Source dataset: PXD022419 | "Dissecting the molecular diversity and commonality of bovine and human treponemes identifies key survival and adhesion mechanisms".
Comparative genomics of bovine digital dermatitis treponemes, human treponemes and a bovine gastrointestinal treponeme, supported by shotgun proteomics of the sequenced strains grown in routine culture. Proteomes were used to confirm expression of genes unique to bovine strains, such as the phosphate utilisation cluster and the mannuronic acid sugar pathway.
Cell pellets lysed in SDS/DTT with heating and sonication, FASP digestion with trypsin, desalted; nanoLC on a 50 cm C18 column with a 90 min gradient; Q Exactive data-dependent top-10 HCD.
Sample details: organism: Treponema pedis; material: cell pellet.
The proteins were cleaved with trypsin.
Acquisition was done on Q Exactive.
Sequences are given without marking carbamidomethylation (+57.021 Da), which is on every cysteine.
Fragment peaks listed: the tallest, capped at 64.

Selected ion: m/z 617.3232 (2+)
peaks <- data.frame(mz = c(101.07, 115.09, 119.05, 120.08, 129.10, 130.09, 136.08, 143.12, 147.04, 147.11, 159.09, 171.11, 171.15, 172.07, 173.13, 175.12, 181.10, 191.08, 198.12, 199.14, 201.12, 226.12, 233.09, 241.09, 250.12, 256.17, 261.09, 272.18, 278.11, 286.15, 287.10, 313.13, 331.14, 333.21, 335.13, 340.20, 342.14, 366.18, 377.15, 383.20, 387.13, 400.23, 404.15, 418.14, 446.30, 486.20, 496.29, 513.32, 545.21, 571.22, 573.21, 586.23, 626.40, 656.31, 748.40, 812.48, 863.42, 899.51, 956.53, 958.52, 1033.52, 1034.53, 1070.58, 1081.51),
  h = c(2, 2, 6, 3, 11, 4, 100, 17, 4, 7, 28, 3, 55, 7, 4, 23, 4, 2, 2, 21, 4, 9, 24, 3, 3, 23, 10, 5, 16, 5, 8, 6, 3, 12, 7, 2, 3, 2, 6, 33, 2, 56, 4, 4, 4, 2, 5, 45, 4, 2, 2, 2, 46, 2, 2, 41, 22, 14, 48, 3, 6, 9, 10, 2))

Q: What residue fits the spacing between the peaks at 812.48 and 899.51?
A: The gap comes to 87.03. The residue that fits is serine (S), residue mass 87.03.

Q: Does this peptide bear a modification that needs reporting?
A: No, nothing to report.

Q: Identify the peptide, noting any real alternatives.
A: YNGSWILPQR
Posterior probability: 99%
Lower-ranked matches: none found

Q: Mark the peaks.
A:
175.12 → y1
400.23 → y3
513.32 → y4
626.40 → y5
812.48 → y6
899.51 → y7
956.53 → y8
1070.58 → y9
278.11 → b2
335.13 → b3
286.15 → y2-17
383.20 → y3-17
496.29 → y4-17
261.09 → b2-17
404.15 → b4-18
250.12 → a2
172.07 → internal NG
198.12 → internal PQ-28
226.12 → internal PQ
313.13 → internal GSW-18
331.14 → internal GSW
101.07 → immonium Q
136.08 → immonium Y
159.09 → immonium W